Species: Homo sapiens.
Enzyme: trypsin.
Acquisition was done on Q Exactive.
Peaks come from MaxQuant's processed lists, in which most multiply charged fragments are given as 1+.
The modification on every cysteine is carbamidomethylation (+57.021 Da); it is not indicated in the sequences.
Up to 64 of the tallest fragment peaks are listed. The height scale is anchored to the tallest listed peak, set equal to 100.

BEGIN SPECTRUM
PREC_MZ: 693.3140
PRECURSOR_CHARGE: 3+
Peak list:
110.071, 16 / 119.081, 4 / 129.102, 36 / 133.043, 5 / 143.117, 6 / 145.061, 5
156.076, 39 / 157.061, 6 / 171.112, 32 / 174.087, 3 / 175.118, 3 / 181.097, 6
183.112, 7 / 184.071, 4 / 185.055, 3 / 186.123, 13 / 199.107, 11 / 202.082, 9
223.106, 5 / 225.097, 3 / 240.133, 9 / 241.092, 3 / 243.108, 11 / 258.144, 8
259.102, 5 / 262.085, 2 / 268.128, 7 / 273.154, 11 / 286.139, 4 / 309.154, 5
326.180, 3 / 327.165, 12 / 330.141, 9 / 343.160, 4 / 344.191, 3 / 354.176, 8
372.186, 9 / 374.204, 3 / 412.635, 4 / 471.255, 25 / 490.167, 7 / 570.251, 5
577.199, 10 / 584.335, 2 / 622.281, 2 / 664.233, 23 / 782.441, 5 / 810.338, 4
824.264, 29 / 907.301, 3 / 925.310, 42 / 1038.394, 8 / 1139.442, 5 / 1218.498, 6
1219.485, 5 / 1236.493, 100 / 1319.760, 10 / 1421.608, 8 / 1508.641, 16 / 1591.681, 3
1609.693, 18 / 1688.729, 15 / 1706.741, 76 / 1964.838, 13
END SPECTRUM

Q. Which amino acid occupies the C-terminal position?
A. Histidine (H).

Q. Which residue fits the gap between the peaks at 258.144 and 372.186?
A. A difference of 114.042 is observed; it matches asparagine (N), residue mass 114.043.

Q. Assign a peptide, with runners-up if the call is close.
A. LGSNPTSGKPTITCSSCSSH, probability 0.99

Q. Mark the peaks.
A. 1236.49 -> y_11; 1706.74 -> y_16; 925.31 -> y_8; 156.08 -> y_1; 171.11 -> b_2; 824.26 -> y_7; 471.26 -> int. PTSGK; 664.23 -> y_6; 1609.69 -> y_15; 1508.64 -> y_14; 110.07 -> H immonium; 1688.73 -> y_16-18; 186.12 -> int. GK; 1964.84 -> y_19; 199.11 -> int. PT; 243.11 -> y_2; 273.15 -> int. SGK; 577.20 -> y_5; 330.14 -> y_3; 202.08 -> int. SN; 372.19 -> b_4; 240.13 -> b_3-18; 258.14 -> b_3; 354.18 -> b_4-18; 1421.61 -> y_13; 1038.39 -> y_9; 490.17 -> y_4; 268.13 -> int. PTS-18; 181.10 -> int. PT-18; 143.12 -> a_2; 133.04 -> C(cam) immonium; 145.06 -> int. GS; 259.10 -> int. GSN; 1139.44 -> y_10; 184.07 -> int. SN-18; 286.14 -> int. PTS; 412.64 -> y_7(2+); 343.16 -> int. PTSG; 241.09 -> int. GSN-18; 374.20 -> int. TSGK; 174.09 -> int. SN-28; 344.19 -> a_4; 225.10 -> y_2-18; 1591.68 -> y_15-18; 907.30 -> y_8-18; 262.09 -> int. TC